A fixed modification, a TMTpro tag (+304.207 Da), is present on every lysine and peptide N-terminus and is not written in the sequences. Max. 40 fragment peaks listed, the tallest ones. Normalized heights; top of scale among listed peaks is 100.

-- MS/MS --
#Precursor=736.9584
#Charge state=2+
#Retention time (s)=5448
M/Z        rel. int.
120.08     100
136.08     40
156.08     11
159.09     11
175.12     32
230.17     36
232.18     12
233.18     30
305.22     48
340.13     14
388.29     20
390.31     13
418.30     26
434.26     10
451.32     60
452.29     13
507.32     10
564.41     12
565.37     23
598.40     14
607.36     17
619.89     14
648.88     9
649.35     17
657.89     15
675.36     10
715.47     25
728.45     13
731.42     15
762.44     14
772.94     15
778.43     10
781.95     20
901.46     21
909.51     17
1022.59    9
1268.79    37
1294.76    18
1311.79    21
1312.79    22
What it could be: {"NTELFLK": 0.90, "ENTFLLK": 0.05}
Modified residues: only the fixed ones
Precursor mass error: +8.6 ppm
Backbone bonds with an ion: 4 of 6
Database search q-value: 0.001
From protein: Dystonin (Dst, Q91ZU6)
Organism: Mus musculus
Interpreted peaks (top candidate): 120.08 = imm. F | 305.22 = whole tag | 451.32 = y1 | 564.41 = y2 | 649.35 = b3 | 762.44 = b4 | 909.51 = b5 | 1022.59 = b6

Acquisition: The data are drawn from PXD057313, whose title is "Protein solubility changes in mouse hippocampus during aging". Taxon: Mus musculus. Sample conditions: run type: fraction series; material: hippocampus; fraction: 8. The protein sample was treated with trypsin for digestion. How were the spectra acquired? On Orbitrap Exploris 480, using HCD.